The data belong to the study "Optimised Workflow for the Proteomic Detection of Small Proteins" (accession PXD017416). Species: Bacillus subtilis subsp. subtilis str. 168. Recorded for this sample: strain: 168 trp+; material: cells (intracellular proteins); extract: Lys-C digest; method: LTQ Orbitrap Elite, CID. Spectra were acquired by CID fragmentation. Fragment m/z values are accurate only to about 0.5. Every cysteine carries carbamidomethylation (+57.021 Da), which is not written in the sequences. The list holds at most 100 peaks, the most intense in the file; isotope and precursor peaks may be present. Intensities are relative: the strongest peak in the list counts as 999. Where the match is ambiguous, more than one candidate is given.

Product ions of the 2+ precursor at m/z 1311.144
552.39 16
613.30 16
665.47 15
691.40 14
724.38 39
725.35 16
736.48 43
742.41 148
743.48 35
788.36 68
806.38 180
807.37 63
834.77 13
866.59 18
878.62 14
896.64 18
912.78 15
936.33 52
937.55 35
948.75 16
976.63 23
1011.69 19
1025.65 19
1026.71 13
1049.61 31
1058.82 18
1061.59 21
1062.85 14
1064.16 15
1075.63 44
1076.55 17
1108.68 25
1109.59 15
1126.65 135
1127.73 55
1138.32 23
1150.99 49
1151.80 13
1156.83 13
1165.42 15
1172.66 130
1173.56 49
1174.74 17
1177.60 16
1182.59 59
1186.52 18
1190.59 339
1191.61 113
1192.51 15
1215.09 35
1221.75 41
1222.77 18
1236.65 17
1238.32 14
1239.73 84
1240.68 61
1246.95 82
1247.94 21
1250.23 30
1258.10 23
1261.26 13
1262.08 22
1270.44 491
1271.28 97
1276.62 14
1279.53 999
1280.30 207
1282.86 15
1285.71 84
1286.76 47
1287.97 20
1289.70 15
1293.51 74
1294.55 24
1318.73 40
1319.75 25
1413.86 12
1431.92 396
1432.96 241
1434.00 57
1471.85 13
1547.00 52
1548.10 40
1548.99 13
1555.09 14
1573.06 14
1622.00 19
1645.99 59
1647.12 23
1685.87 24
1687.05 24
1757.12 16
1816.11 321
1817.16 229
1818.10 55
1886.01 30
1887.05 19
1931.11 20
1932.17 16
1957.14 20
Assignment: EERM(ox)EN(deam)GIVDLPATLAEALEEFK
Confidence: fairly high
Could also be: none
Mods: oxidation on M4 and deamidation on N6; Elemental formula: C113H181N27O42S; Calculated monoisotopic mass: 2620.2578 Da; Explained intensity: 44%; Bonds covered: 12 of 22; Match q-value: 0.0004; Protein: Glutamine synthetase (glnA, P12425); Residues whose order the peaks leave open: E2-N6, G7-I8, A13-T14, A16-E17, E20-K23
Fragment ions: 552.39 = y4, 665.47 = y5, 736.48 = y6, 1049.61 = y9, 1221.75 = y11, 1318.73 = y12, 1431.92 = y13, 1547.00 = y14, 1645.99 = y15, 1816.11 = y17, 1246.95 = y22²⁺, 806.38 = b6, 976.63 = b8, 1075.63 = b9, 1190.59 = b10, 1685.87 = b15, 1886.01 = b17, 1957.14 = b18, 788.36 = b6-H2O, 1172.66 = b10-H2O, 1285.71 = b11-H2O, 807.37 = b6 M+1, 1076.55 = b9 M+1, 1191.61 = b10 M+1, 1222.77 = y11 M+1, 1319.75 = y12 M+1, 1432.96 = y13 M+1, 1548.10 = y14 M+1, 1647.12 = y15 M+1, 1687.05 = b15 M+1, 1817.16 = y17 M+1, 1887.05 = b17 M+1